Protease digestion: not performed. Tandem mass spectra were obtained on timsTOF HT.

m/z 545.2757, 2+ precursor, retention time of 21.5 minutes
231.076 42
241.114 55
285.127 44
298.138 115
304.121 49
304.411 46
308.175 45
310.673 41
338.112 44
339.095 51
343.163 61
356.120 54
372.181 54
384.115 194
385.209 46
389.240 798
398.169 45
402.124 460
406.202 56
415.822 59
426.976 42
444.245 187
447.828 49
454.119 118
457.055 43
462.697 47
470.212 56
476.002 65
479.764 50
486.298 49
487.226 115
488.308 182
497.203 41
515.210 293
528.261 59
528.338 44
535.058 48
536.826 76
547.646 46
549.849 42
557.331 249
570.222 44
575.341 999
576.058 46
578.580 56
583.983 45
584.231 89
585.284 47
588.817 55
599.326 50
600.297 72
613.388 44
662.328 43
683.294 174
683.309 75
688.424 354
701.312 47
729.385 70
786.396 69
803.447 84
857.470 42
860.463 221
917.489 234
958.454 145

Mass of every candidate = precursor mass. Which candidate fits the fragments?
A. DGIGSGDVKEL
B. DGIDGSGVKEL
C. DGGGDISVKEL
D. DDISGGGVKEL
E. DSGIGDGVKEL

Candidate C: DGGGDISVKEL. Matched fragment ions of the b and y series: 6 for A, 5 for B, 11 for C, 4 for D and 5 for E.

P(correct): 99%
Fragment annotation:
389.240 y(3)
488.308 y(4)
575.341 y(5)
688.424 y(6)
803.447 y(7)
860.463 y(8)
917.489 y(9)
402.124 b(5)
515.210 b(6)
701.312 b(8)
958.454 b(10)
557.331 y(5)-H2O
384.115 b(5)-H2O
497.203 b(6)-H2O
584.231 b(7)-H2O
683.294 b(8)-H2O
406.202 b(9)-H2O²⁺
343.163 int GGDI
444.245 int SVKE